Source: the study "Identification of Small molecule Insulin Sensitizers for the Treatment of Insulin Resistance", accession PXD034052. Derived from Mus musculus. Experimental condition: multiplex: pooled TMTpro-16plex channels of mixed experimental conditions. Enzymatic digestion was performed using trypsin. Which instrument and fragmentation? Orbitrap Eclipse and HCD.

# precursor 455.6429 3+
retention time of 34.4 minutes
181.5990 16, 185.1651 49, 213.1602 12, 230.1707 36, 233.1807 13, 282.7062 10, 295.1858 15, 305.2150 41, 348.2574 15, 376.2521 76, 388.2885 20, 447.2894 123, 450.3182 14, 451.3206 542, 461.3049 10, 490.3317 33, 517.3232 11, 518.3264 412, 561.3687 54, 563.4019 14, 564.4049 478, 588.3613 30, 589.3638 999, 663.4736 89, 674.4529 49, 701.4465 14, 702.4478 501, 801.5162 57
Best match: [TMTpro]-AAAALVLK[TMTpro] [confident]
Modifications: a TMTpro tag on the N-terminus and a TMTpro tag on K8; Molecular formula: C51[13C]14H115N11[15N]4O15; Error: +1.5 ppm; Matched intensity: 95%; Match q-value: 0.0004; Protein match: Talin-1 (Tln1, P26039); Residues: 678-685; Taxon: Mus musculus; Specificity: one end was not made by the enzyme
Explained peaks: 451.3206 y1 | 564.4049 y2 | 282.7062 y2^2 | 663.4736 y3 | 376.2521 b1 | 447.2894 b2 | 518.3264 b3 | 589.3638 b4 | 702.4478 b5 | 801.5162 b6 | 348.2574 a1 | 490.3317 a3 | 561.3687 a4 | 674.4529 a5 | 185.1651 int(LV-28) | 213.1602 int(LV) | 305.2150 cleaved tag